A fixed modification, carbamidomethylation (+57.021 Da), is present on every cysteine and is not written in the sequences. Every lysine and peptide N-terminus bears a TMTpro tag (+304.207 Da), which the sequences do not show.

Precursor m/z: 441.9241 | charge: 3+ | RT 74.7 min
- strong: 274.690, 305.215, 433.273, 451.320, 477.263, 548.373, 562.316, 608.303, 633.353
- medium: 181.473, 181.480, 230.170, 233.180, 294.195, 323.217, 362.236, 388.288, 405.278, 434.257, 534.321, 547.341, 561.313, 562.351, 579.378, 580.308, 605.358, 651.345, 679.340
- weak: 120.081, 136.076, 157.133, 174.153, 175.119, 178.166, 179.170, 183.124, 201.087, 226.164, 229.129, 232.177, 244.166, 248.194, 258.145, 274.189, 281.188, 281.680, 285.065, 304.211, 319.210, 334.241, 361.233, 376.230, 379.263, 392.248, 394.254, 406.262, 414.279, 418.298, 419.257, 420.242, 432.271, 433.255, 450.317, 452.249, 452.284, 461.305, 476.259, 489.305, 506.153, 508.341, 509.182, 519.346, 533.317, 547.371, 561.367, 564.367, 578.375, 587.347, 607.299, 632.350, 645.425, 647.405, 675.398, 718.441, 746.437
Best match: GDMAPPK, probability 95%
Chemical formula: C46[13C]14H100N10[15N]4O16S
Calculated mass: 1322.7514 Da
Precursor mass error: -0.7 ppm
Bond coverage: 6 of 6
Protein match: Capping protein inhibiting regulator of actin like (Cracdl, E9Q3M9)
Species: Mus musculus
Neutral mass: 1322.750 Da
Order not fixed by the main ion series: none
Peaks accounted for: y1++ 226.164 | y2++ 274.690 | whole tag 305.215 | y3++ 323.217 | a1 334.241 | b1 362.236 | y1 451.320 | b2 477.263 | y2 548.373 | a3 580.308 | b3 608.303 | y3 645.425 | a4 651.345 | b4 679.340

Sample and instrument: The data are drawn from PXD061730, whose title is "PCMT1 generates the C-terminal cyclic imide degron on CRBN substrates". Species listed for the study: Homo sapiens and Mus musculus. For digestion, trypsin was used. Spectra were acquired by HCD fragmentation; the instrument was Orbitrap Eclipse.